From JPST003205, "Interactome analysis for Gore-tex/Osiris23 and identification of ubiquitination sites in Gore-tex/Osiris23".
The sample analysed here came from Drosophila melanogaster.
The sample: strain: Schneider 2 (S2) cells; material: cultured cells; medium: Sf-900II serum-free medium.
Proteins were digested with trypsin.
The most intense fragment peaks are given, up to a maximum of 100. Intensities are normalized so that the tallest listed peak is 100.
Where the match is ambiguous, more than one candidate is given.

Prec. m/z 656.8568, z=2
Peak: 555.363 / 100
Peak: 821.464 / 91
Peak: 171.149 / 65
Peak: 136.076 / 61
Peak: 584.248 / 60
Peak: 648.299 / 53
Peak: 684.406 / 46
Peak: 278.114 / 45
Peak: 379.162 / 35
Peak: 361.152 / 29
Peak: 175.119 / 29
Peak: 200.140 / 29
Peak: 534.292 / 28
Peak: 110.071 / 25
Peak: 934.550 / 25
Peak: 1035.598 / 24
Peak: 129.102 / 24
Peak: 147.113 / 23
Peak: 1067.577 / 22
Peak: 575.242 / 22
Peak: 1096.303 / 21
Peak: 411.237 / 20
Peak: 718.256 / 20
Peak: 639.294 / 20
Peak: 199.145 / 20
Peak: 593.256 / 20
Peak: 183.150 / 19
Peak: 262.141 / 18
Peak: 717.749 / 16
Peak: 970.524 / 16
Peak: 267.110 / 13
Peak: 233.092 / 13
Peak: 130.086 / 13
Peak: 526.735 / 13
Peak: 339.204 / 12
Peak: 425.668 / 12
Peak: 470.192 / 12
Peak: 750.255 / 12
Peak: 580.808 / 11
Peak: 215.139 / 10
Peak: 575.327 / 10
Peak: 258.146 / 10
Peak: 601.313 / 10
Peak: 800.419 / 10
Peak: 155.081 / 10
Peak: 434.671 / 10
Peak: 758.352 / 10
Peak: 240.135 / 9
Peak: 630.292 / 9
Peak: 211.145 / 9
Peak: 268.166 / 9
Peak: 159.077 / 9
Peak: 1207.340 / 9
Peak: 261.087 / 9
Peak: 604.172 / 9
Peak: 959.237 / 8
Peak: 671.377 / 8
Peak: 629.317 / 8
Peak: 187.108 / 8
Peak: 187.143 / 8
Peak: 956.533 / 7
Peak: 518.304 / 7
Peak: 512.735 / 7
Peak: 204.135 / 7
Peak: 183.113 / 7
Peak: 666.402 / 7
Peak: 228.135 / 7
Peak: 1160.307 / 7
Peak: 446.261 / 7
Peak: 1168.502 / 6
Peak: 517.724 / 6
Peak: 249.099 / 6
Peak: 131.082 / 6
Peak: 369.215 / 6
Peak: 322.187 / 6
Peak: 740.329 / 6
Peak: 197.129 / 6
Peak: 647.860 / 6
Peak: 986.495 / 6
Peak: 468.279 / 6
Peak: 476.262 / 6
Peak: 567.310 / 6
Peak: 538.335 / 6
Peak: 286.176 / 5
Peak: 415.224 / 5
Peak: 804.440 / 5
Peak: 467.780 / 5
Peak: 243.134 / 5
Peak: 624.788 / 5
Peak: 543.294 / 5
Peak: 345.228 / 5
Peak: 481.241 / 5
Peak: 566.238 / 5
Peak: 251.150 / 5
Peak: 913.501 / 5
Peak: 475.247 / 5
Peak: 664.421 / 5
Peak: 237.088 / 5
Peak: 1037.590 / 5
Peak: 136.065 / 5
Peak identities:
175.119: y1 +R
345.228: y3 +GI
555.363: y5 +PL
684.406: y6 +E
821.464: y7 +H
411.237: y7(2+)
934.550: y8 +L
467.780: y8(2+)
1035.598: y9 +T
518.304: y9(2+)
575.327: y10(2+) +N
278.114: b2 +YN
379.162: b3 +T
758.352: b6 +LHE
538.335: y5-NH3
666.402: y6-H2O
804.440: y7-NH3
261.087: b2-NH3
361.152: b3-H2O
740.329: b6-H2O
647.860: precursor-H2O(2+)
268.166: PLG internal
481.241: TLHE internal
110.071: imm(H)
136.076: imm(Y)
468.279: y8(2+) isotope
Peptide: YNTLHEPLGIR [99%]
Mods: none | Precursor error: +4.2 ppm | Share of listed intensity explained: 40% | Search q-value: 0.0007 | Protein match: Karst, isoform E (kst, A8JNJ6) | Protein positions: 3022-3032 | Order not shown by the fragments: P7-L8, G9-I10